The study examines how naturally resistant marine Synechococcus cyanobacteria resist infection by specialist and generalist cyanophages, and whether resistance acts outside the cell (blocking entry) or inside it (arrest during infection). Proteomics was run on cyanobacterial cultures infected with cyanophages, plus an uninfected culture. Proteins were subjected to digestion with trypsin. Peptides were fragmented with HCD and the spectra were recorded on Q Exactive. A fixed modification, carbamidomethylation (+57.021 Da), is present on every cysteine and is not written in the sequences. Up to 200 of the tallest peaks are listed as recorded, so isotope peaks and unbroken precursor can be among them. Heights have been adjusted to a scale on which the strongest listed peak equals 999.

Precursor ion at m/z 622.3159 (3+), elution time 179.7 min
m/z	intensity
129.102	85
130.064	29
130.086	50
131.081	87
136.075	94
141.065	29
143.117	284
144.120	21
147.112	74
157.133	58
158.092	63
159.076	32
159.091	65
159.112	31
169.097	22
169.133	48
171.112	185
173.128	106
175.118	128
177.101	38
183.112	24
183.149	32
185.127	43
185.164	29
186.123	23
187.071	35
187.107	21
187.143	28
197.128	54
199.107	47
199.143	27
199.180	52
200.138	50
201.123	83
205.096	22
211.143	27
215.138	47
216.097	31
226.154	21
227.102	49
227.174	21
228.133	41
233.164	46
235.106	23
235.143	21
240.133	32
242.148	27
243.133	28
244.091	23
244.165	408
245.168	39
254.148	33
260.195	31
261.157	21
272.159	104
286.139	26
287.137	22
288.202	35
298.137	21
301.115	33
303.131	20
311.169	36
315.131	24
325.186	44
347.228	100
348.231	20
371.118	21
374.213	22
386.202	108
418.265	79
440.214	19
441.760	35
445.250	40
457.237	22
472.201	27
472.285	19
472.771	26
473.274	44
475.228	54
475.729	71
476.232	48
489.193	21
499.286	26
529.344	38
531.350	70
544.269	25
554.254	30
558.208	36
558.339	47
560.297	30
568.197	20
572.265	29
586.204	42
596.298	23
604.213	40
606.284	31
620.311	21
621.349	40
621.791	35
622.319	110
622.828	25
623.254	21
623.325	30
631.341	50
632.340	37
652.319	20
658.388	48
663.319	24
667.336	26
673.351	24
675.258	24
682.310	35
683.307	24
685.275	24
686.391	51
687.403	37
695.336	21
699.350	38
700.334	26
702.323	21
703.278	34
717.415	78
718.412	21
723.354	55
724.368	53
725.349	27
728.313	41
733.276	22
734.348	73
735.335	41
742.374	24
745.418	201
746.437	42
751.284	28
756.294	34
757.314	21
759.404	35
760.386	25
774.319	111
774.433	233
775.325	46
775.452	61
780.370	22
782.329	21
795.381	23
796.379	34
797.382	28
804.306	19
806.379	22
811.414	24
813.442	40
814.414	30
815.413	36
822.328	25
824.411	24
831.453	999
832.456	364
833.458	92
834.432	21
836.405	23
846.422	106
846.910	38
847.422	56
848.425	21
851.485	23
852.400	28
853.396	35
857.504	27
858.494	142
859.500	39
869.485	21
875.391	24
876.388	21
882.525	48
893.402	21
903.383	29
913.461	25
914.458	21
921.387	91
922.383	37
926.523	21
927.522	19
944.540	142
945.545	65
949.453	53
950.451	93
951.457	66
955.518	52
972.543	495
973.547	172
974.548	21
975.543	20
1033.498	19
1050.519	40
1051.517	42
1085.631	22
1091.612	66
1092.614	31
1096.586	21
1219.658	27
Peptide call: AVSADS[+27.9949]SGAFIGGGELASLK
Confidence: weak
Alternatives: AVSADSS[+27.9949]GAFIGGGELASLK (weak)
Precursor neutral mass: 1863.926 Da
Fragment annotation (best match):
831.453 → y9
832.456 → y9 iso1
143.117 → a2
774.433 → y8
171.112 → b2
944.540 → y10
774.319 → b9
272.159 → int. LAS
347.228 → y3
833.458 → y9 iso2
921.387 → b10
129.102 → y1-H2O
201.123 → y4-NH3(2+)
418.265 → y4
717.415 → y7
147.112 → y1
531.350 → y5
1091.612 → y11
945.545 → y10 iso1
130.086 → y1-NH3
775.325 → b9 iso1
228.133 → int. IGG
813.442 → y9-H2O
922.383 → b10 iso1
311.169 → b4-H2O
703.278 → b8
254.148 → int. LAS-H2O
301.115 → int. GGGE
240.133 → b3-H2O
1092.614 → y11 iso1
216.097 → int. SGA
260.195 → y2
814.414 → y9-NH3
903.383 → b10-H2O
1219.658 → y13
472.771 → y10(2+)
685.275 → b8-H2O
795.381 → y17-H2O(2+)
244.091 → int. GGE
144.120 → a2 iso1
893.402 → a10
926.523 → y10-H2O
348.231 → y3 iso1
927.522 → y10-H2O iso1